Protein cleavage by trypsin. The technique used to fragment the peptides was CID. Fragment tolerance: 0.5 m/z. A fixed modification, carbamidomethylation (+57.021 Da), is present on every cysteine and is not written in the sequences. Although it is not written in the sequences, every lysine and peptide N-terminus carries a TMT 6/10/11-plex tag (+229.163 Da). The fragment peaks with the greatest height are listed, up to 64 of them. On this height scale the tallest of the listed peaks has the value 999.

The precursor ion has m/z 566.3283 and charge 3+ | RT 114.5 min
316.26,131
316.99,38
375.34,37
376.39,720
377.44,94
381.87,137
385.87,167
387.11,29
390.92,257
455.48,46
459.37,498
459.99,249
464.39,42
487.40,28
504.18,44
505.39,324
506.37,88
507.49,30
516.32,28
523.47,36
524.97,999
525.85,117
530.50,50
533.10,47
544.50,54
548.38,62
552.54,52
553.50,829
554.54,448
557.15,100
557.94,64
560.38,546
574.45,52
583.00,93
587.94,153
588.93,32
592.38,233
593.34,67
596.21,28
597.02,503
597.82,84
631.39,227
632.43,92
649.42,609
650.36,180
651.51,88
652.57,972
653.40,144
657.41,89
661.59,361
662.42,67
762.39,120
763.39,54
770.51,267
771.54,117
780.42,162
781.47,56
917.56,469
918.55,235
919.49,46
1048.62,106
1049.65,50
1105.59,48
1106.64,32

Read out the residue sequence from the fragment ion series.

The precursor has m/z 566.3283 and charge 3+, which gives a neutral mass of 1695.963 Da.

y fragments, read from the C-terminus, starting with one water and one proton (19.018):
y1 376.39: +357.37 = K(+229.16)
y2 505.39: +129.00 = E
y3 592.38: +86.99 = S
y4 649.42: +57.04 = G
y5 780.42: +131.00 = M
Between the last y ion and the whole peptide (MH+): 916.55 = a gap, left open

Take a proton (1.007) as the start and read the b series from the N-terminus:
b? 657.41: +656.40 = a gap, left open
b? 770.51: +113.10 = L/I
b? 917.56: +147.05 = F
b? 1048.62: +131.06 = M
b? 1105.59: +56.97 = G
From the last b ion to the whole peptide (MH+ - H2O): 573.37 = a gap, left open

These singly charged ions give only part of the sequence: <gap 656.40>LFMGSEK. Any L could be I.

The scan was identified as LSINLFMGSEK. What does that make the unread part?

The gap of 656.40 is [+229.1629]-LSIN, calculated 656.406.
The peptide's calculated mass is 1695.964 Da.

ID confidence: almost certain, 99%
Labelled peaks:
376.39,y1+
377.44,y1+ M+1
381.87,y5-H2O++
385.87,b5++
390.92,y5++
459.37,b6++
464.39,y6++
487.40,y2-H2O+
505.39,y2+
506.37,y2+ M+1
524.97,b7++
544.50,b8-H2O++
553.50,b8++
560.38,parent-H2O+++
574.45,y3-H2O+
587.94,b9-H2O++
592.38,y3+
593.34,y3+ M+1
597.02,b9++
631.39,y4-H2O+
632.43,y4-H2O+ M+1
649.42,y4+
650.36,y4+ M+1
652.57,b10-H2O++
657.41,b4+
661.59,b10++
762.39,y5-H2O+
770.51,b5+
771.54,b5+ M+1
780.42,y5+
781.47,y5+ M+1
917.56,b6+
918.55,b6+ M+1
1048.62,b7+
1049.65,b7+ M+1
1105.59,b8+
1106.64,b8+ M+1